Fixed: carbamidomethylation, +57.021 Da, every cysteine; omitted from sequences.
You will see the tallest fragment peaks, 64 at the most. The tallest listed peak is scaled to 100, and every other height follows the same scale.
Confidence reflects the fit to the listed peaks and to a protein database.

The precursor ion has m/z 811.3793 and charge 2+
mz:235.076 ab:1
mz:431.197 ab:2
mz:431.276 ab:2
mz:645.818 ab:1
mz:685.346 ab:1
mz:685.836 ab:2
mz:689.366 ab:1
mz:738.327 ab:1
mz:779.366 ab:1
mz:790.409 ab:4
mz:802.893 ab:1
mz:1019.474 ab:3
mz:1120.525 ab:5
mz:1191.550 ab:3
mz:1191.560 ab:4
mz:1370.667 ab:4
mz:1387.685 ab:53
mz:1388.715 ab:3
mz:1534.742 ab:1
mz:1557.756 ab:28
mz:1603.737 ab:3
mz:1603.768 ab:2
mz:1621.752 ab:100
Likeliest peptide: SM[Oxidation]PVATNDTEEGRAK, probability 99%
PTMs: oxidation on M2
Elemental formula: C64H108N20O27S
Calculated mass: 1620.7413 Da
Precursor error: +1.7 ppm
Share of listed intensity explained: 82%
Backbone bonds with an ion: 10 of 14
Source protein: Glycine zipper 2TM domain-containing protein (D1631_14620, A0A3M7LBG9)
Peak labels: p = 1621.752, y13 = 1387.685, y10 = 1120.525, y11 = 1191.560, y13-17 = 1370.667, y7 = 790.409, y9 = 1019.474, b4 = 431.197, y13-17^2 = 685.836, y4 = 431.276, b2 = 235.076, y14 = 1534.742, y13-18^2 = 685.346, b14^2 = 738.327, y12^2 = 645.818, y6 = 689.366

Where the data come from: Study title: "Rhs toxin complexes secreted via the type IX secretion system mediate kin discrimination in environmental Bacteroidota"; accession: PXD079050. The sample was prepared from Chryseobacterium nematophagum. Conditions of this sample: material: culture supernatant (secreted proteins); time: overnight culture; extract: TCA precipitation. Protein digestion was performed with trypsin. The instrument in this experiment was timsTOF HT.